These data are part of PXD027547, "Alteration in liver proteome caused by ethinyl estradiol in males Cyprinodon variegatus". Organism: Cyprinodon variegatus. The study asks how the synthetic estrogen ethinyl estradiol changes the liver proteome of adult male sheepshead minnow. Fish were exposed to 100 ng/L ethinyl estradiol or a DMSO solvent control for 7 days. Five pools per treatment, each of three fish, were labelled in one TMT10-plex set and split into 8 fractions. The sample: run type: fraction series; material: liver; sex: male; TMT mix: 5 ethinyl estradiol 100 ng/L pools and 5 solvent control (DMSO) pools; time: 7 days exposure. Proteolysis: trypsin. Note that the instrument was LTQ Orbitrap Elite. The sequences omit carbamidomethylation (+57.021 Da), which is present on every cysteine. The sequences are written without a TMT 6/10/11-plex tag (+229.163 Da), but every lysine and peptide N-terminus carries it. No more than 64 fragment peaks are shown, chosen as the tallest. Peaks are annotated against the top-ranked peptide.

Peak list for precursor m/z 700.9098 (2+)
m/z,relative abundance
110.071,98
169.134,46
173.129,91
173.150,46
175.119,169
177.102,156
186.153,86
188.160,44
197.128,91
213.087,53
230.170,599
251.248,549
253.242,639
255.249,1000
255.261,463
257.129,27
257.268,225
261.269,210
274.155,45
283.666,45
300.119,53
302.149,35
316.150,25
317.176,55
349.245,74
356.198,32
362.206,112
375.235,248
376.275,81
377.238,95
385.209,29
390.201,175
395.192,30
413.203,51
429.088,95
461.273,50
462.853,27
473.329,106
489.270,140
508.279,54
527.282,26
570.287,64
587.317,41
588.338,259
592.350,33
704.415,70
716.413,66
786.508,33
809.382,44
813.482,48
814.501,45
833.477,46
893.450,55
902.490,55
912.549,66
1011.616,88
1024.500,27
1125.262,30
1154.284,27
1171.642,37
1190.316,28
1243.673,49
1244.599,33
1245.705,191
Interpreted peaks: y1 175.119 | y3 375.235 | y5 587.317 | y7 813.482 | y8 912.549 | y9 1011.616 | b1 390.201 | b2 489.270 | b3 588.338 | b5 814.501 | y5-NH3 570.287 | a1 362.206 | a2 461.273 | a5 786.508 | intact tag 230.170
Peptide: CVVILPDSIR (0.99)
Mods: only the fixed ones
Molecular formula: C59[13C]4H110N15[15N]O17S
Cleavages seen: 6 of 9
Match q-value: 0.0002
Source protein: Cystathionine beta-synthase (A0A3Q2D3F5)
Residues: 394-403
Protein's organism: Cyprinodon variegatus
Measured neutral mass: 1399.805 Da
Stretches of unproven order: P6-D7, S8-I9